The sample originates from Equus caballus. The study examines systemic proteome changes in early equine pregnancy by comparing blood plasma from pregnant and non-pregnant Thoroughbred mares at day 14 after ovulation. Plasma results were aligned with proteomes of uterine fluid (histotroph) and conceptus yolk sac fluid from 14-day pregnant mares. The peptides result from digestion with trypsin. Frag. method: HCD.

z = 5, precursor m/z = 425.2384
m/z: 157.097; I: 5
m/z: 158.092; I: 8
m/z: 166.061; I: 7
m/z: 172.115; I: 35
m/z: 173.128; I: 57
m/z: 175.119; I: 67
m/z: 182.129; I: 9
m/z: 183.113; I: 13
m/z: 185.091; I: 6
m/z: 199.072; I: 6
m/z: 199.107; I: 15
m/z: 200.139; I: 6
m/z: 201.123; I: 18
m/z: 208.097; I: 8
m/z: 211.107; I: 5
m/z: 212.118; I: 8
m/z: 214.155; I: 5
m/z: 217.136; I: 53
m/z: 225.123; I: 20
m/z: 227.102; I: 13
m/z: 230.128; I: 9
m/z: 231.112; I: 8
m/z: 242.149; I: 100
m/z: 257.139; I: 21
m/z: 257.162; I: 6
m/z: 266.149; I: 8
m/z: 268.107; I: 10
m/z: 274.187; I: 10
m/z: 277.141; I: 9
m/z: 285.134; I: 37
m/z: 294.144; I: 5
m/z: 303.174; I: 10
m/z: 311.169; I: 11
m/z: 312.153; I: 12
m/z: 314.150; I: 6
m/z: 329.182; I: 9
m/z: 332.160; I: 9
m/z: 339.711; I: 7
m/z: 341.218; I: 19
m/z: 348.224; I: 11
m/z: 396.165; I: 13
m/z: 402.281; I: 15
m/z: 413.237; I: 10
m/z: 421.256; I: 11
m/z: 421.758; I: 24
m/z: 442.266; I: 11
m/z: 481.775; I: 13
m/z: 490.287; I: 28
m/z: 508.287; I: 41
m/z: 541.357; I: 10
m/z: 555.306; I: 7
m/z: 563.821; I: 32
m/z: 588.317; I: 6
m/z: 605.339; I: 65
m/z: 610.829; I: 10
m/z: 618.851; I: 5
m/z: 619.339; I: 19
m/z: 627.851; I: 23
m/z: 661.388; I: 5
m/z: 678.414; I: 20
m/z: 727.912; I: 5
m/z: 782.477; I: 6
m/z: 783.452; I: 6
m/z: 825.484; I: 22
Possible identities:
1) IQVTPESLQFHFHRKVR (confidence 0.99)
Modifications: none
Calculated mass: 2121.1596 Da
Bond coverage: 12 of 16
Measured neutral mass: 2121.156 Da
Order not fixed by the main ion series: I1-Q2, P5-E6, S7-L8, H13-R14
Fragment assignments: y1-NH3+ = 158.092; internal-VT-CO = 173.128; y1+ = 175.119; internal-VT-H2O = 183.113; internal-TP = 199.107; internal-VT = 201.123; a2+ = 214.155; b2-NH3+ = 225.123; internal-PE = 227.102; b2+ = 242.149; internal-FH-CO = 257.139; y2-NH3+ = 257.162; y2+ = 274.187; internal-FH = 285.134; internal-QVT-H2O = 311.169; internal-QVT = 329.182; y5-NH3++ = 339.711; b3+ = 341.218; y5++ = 348.224; y3+ = 402.281; y6++ = 421.758; b4+ = 442.266; y7-NH3++ = 481.775; y7++ = 490.287; y4-NH3+ = 541.357; y8-NH3++ = 555.306; y8++ = 563.821; y9-NH3++ = 619.339; y9++ = 627.851; y5-NH3+ = 678.414; y11++ = 727.912; y6-NH3+ = 825.484